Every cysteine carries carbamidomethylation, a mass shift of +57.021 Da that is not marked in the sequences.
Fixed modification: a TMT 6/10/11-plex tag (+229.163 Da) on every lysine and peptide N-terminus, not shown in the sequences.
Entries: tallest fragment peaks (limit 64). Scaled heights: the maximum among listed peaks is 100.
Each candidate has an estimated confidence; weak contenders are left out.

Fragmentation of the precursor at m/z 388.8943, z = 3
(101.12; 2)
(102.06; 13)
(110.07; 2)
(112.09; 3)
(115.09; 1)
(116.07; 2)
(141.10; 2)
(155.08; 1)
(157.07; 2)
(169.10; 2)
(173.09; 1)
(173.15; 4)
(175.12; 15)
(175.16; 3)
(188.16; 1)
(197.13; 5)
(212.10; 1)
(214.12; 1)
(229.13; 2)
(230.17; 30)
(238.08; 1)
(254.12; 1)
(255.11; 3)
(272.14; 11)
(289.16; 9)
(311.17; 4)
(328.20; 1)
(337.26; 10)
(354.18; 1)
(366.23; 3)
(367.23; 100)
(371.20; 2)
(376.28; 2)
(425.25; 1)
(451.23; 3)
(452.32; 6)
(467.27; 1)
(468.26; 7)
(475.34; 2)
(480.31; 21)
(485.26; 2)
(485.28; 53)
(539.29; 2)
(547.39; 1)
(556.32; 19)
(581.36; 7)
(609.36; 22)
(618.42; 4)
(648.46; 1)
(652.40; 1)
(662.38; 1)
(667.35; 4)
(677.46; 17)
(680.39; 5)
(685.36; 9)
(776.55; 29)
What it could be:
#1 HIEAPVNR: 99%
Modified residues: only the fixed ones
Molecular formula: C48[13C]4H86N15[15N]O14
Intensity explained: 78%
Backbone bonds with an ion: 6 of 7
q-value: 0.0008
Neutral mass: 1163.661 Da
Ions assigned: 102.06 imm(E); 110.07 imm(H); 112.09 imm(R-NH3); 141.10 internal AP-CO; 169.10 internal AP; 175.12 y1; 197.13 internal PV; 214.12 internal VN; 230.17 cleaved tag; 272.14 y2-NH3; 289.16 y2; 311.17 internal PVN; 367.23 b1; 371.20 y3-NH3; 452.32 a2; 467.27 y4-H2O; 468.26 y4-NH3; 480.31 b2; 485.28 y4; 539.29 y5-NH3; 556.32 y5; 581.36 a3; 609.36 b3; 652.40 a4; 662.38 b4-H2O; 667.35 y6-H2O; 680.39 b4; 685.36 y6

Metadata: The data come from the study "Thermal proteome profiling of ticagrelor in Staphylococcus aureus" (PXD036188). Material from Staphylococcus aureus was analysed. Sample conditions: tmt mix: ticagrelor doses and temperatures (2D thermal proteome profiling). Proteolysis: trypsin. What were the spectra measured on? Q Exactive.